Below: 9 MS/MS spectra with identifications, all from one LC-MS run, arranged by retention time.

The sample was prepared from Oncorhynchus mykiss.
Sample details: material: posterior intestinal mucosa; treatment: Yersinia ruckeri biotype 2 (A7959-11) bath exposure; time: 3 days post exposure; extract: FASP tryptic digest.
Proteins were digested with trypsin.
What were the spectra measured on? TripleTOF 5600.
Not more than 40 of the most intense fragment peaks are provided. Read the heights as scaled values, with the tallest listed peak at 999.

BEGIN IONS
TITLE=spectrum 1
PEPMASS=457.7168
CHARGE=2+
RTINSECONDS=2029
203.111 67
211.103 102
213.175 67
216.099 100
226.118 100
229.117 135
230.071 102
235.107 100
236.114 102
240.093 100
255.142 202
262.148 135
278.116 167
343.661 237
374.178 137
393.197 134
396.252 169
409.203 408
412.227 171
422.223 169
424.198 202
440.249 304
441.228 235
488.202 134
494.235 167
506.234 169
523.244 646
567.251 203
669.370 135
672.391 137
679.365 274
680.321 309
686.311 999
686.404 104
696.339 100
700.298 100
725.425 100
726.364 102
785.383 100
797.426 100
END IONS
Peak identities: {"y(3) +FDK": 409.203, "y(4) +N": 523.244, "y(5) +Y": 686.311, "y(5)++": 343.661, "y(6) +V": 785.383, "y(6)++": 393.197, "b(2) +EV": 229.117, "b(4) +YN": 506.234, "b(3)-H2O": 374.178}
Match: EVYNFDK (0.85)
Mods: none
Theoretical neutral mass: 913.4181 Da
Measured neutral mass: 913.419 Da
Order not fixed by the main ion series: F5-K7

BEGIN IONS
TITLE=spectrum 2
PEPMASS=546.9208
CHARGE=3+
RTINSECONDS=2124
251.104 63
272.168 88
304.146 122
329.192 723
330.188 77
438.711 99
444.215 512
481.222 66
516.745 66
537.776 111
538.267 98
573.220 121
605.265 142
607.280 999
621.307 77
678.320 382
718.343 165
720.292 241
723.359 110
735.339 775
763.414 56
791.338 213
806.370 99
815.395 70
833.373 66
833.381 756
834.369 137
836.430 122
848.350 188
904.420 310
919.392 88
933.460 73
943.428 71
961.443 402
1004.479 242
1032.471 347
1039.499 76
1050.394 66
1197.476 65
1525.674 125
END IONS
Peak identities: {"y(2) +PR": 272.168, "y(3) +G": 329.192, "y(4) +D": 444.215, "y(5) +Y": 607.280, "y(5)++": 304.146, "y(6) +A": 678.320, "y(7) +G": 735.339, "y(8) +A": 806.370, "y(14)": 1525.674, "b(6)": 718.343, "b(7) +D": 833.381, "b(8) +A": 904.420, "b(9) +G": 961.443, "b(9)++": 481.222, "b(10) +A": 1032.471, "b(10)++": 516.745, "b(9)-H2O": 943.428, "a(10)": 1004.479}
Match: IFRDGEDAGAYDGPR (0.99)
Mods: none
Theoretical neutral mass: 1637.7434 Da
Measured neutral mass: 1637.741 Da
Order not fixed by the main ion series: F2-E6, P14-R15

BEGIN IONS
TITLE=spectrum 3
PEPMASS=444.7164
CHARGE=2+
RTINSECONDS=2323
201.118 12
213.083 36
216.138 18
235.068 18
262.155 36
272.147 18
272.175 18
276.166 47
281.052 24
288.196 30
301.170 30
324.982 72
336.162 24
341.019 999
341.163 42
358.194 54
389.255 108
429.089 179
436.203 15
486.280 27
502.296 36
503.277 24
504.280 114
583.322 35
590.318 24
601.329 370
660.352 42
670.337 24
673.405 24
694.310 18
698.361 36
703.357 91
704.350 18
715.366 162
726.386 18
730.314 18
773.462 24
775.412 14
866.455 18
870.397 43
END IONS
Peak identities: {"y(2) +TR": 276.166, "y(3) +I": 389.255, "y(4) +D": 504.280, "y(5) +P": 601.329, "y(5)++": 301.170, "y(6) +N": 715.366, "y(6)++": 358.194, "y(5)-H2O": 583.322, "y(6)-NH3": 698.361, "precursor-NH3++": 436.203}
Match: [+42.0106]-MNPDITR (0.99)
Mods: acetylation on the N-terminus
Theoretical neutral mass: 887.4171 Da
Measured neutral mass: 887.418 Da
Order not fixed by the main ion series: T6-R7

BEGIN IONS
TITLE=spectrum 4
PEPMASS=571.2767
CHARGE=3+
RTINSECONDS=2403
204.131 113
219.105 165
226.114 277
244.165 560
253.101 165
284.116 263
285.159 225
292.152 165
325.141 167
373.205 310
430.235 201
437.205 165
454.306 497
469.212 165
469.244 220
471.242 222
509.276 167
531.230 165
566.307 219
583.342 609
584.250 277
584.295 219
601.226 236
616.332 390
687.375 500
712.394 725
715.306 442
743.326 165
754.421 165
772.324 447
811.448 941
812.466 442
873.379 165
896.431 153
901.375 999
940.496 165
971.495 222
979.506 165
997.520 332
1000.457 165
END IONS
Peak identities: {"y(2) +PK": 244.165, "y(4) +PL": 454.306, "y(5) +E": 583.342, "y(6) +E": 712.394, "y(7) +V": 811.448, "y(8) +E": 940.496, "y(9) +G": 997.520, "b(5)": 469.244, "b(7) +DM": 715.306, "b(8) +G": 772.324, "b(9) +E": 901.375, "b(10) +V": 1000.457, "y(5)-NH3": 566.307, "y(9)-H2O": 979.506, "a(9)": 873.379, "PADMGE internal": 601.226}
Match: GDKPADMGEVEEPLPK (0.99)
Mods: none
Theoretical neutral mass: 1710.8135 Da
Organism: Oncorhynchus mykiss
Measured neutral mass: 1710.808 Da
Order not fixed by the main ion series: G1-A5, D6-M7, P13-L14, P15-K16

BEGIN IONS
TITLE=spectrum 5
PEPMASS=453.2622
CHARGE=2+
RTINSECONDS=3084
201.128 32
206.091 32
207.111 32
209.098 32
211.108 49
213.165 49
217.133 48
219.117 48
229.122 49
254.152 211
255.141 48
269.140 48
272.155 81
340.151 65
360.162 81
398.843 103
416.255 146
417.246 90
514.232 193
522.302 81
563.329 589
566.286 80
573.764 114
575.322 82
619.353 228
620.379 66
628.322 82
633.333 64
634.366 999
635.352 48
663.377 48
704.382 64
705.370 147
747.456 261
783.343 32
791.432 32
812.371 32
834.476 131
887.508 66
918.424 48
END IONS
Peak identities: {"y(3) +LQR": 416.255, "y(4) +F": 563.329, "y(5) +A": 634.366, "y(6) +L": 747.456, "y(7) +S": 834.476, "b(3) +ASL": 272.155, "b(3)-H2O": 254.152}
Match: ASLAFLQR (0.99)
Mods: none
Theoretical neutral mass: 904.5131 Da
Measured neutral mass: 904.510 Da
Order not fixed by the main ion series: L6-R8

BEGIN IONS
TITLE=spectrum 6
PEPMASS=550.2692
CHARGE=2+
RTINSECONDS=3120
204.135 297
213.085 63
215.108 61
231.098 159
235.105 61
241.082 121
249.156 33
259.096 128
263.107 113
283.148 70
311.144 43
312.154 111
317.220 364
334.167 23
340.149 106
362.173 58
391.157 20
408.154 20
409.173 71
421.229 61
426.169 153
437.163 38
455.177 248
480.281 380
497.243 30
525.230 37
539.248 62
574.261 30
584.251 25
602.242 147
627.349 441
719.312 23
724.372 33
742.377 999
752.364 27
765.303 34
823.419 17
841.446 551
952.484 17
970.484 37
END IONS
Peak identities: {"y(2) +GK": 204.135, "y(3) +L": 317.220, "y(4) +Y": 480.281, "y(5) +F": 627.349, "y(6) +D": 742.377, "y(7) +V": 841.446, "y(7)++": 421.229, "y(8) +E": 970.484, "b(2) +EE": 259.096, "y(6)-H2O": 724.372, "y(8)-H2O": 952.484, "b(2)-H2O": 241.082, "b(3)-H2O": 340.149, "b(4)-H2O": 455.177, "b(5)-H2O": 602.242, "b(6)-H2O": 765.303, "a(2)": 231.098, "VDF internal": 362.173, "DFY internal": 426.169, "DFYL internal": 539.248}
Match: EEVDFYLGK (0.99)
Mods: none
Theoretical neutral mass: 1098.5233 Da
Measured neutral mass: 1098.524 Da
Order not fixed by the main ion series: G8-K9

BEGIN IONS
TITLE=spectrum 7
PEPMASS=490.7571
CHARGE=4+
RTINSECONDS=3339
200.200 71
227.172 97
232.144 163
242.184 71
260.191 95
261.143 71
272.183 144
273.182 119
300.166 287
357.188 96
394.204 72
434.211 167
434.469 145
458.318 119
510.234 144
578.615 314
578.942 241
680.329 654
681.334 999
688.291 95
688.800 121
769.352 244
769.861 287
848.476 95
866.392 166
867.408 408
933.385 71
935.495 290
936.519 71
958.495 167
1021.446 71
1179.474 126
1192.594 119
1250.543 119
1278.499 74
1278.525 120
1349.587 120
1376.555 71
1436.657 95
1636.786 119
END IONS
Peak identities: {"y(2) +LK": 260.191, "y(9)": 1192.594, "y(11) +ED": 1436.657, "y(12)++ +T": 769.352, "y(13) +V": 1636.786, "y(14)++ +P": 867.408, "y(14)+++": 578.615, "y(14)++++": 434.211, "b(2) +LL": 227.172, "y(2)-H2O": 242.184}
Match: LLPVTEDHDRMYMVLK (0.90)
Mods: none
Theoretical neutral mass: 1958.9958 Da
Measured neutral mass: 1958.999 Da
Order not fixed by the main ion series: E6-D7, H8-V14, L15-K16

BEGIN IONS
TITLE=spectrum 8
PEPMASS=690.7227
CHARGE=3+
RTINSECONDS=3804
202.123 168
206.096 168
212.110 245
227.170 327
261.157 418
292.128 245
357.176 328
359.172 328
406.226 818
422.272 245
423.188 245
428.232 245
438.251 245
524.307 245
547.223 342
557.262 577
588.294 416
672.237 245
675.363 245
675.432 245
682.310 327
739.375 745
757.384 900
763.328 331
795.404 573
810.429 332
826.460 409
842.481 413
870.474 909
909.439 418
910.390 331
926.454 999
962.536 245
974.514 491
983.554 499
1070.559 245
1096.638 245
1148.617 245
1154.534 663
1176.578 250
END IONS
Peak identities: {"y(4)": 406.226, "y(10)": 974.514, "b(5)": 557.262, "b(7) +VT": 757.384, "b(8) +I": 870.474, "b(9) +L": 983.554, "b(10) +I": 1096.638, "b(19)++": 962.536, "y(9)-H2O": 842.481, "b(7)-H2O": 739.375}
Match: REVGDVTILINNAGIVTGTK (0.90)
Mods: none
Theoretical neutral mass: 2069.1481 Da
Organism: Oncorhynchus mykiss
Measured neutral mass: 2069.146 Da
Order not fixed by the main ion series: R1-D5, V6-T7, N11-V16, T17-T19

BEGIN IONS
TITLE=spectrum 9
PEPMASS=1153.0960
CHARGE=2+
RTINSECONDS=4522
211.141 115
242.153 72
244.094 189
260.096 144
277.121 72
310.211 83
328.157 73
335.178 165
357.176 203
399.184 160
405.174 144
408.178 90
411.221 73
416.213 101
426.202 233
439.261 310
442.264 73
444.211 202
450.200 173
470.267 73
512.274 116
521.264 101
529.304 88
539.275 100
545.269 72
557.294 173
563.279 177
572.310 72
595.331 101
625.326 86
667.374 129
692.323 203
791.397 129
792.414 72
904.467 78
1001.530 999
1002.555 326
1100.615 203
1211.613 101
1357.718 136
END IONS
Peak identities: {"y(3) +GMK": 335.178, "y(4) +D": 450.200, "y(5) +I": 563.279, "y(6) +E": 692.323, "y(7) +V": 791.397, "y(8) +L": 904.467, "y(9) +P": 1001.530, "y(10) +V": 1100.615, "y(12) +EQ": 1357.718, "b(6)": 557.294, "y(5)-H2O": 545.269, "y(11)-NH3": 1211.613, "b(4)-H2O": 411.221, "b(6)-H2O": 539.275, "DGA internal": 244.094, "VPL internal": 310.211, "EQV internal": 357.176, "FEQ internal": 405.174}
Match: LLSDGALMFEQVPLVEIDGMK (0.99)
Mods: none
Theoretical neutral mass: 2304.1745 Da
Measured neutral mass: 2304.177 Da
Order not fixed by the main ion series: L1-A6, L7-F9, E10-Q11, G19-K21